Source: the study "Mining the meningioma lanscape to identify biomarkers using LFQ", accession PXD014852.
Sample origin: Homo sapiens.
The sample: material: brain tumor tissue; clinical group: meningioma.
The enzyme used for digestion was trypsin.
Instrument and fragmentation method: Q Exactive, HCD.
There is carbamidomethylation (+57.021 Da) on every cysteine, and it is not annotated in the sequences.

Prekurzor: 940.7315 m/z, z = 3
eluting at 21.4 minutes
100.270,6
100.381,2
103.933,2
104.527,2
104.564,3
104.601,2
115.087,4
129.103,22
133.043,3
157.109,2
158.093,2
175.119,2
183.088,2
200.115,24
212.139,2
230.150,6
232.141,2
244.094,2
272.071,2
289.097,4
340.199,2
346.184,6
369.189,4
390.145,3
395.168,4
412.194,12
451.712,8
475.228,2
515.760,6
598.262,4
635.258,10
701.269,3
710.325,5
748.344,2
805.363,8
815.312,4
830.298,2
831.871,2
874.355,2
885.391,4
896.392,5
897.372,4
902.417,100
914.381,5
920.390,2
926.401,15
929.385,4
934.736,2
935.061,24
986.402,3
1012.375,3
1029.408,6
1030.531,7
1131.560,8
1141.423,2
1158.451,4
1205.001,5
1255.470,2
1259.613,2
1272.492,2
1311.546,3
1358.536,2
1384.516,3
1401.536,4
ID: (carb)-RPDGEGCVDENECQTKPGICENGR
Probability: 90%
Other candidates: none
Chemical formula: C108H174N38O45S3; Theoretical neutral mass: 2819.1657 Da; Bonds covered: 20 of 23; Protein: Fibrillin-1 (FBN1, P35555); Location: 2283-2306; Neutral mass: 2819.173 Da; Order not shown by the fragments: P2-D3, G4-E5, G6-C7
Annotation:
133.04 → Imm-C(cam)
157.11 → y1-H2O
158.09 → y1-NH3
175.12 → y1
200.12 → b1
212.14 → int(TK-H2O)
230.15 → int(TK)
232.14 → y2
244.09 → int(EN)
289.10 → int(CQ)
346.18 → y3
390.15 → int(CQT)
395.17 → b3-NH3
412.19 → b3
451.71 → y8^2
475.23 → y4
515.76 → y9^2
598.26 → b5
635.26 → y5
701.27 → b12^2
710.33 → y12^2
748.34 → y6
805.36 → y7
815.31 → b7
831.87 → y14^2
885.39 → y8-NH3
896.39 → y15^2
902.42 → y8
914.38 → b8
934.74 → p-H2O^3
935.06 → p-NH3^3
1012.38 → b9-NH3
1029.41 → b9
1131.56 → y10
1141.42 → b10-NH3
1158.45 → b10
1205.00 → y21^2
1255.47 → b11-NH3
1259.61 → y11
1272.49 → b11
1384.52 → b12-NH3
1401.54 → b12